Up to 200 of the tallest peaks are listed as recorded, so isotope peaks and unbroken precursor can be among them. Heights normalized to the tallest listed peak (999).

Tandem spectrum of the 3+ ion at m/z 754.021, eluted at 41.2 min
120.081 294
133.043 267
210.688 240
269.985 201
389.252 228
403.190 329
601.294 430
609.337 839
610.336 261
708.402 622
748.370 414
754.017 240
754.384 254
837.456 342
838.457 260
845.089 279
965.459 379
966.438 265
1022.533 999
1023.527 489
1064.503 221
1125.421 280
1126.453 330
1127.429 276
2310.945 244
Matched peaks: 389.25 is y3 +TIR | 609.34 is y5 +GY | 708.40 is y6 +V | 837.46 is y7 +E | 1022.53 is y9 +GQ | 601.29 is b5 | 748.37 is b6 +F | 403.19 is b7^2 +G | 120.08 is immonium F | 133.04 is immonium C(cam) | 610.34 is y5+i | 838.46 is y7+i
Top hit: RVSEEFGC[+57.0215]C[+57.0215]LGQEVGYTIR (confidence 0.90)
PTMs: carbamidomethylation on C8 and carbamidomethylation on C9 | Calculated mass: 2259.0412 Da | Intensity explained: 59% | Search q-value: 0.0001 | Protein match: ATP-dependent RNA helicase DHX8 (DHX8, Q14562) | Residues: 629-647 | Species: Homo sapiens | Neutral mass: 2259.041 Da | Residues whose order the peaks leave open: R1-E5, C8-L10, G11-Q12, G15-Y16, T17-R19

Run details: The biological source of the sample is Homo sapiens. 293FT/293T cells expressing JOSD2-HA or JOSD2-SBP (or vector); NP40/RIPA lysis; HA-bead or streptavidin pull-down; on-bead trypsin digestion; LC-MS/MS on a Q Exactive Plus. Experimental condition: material: cell lysate affinity pull-down. Proteolysis: trypsin. These are HCD spectra acquired on Q Exactive Plus.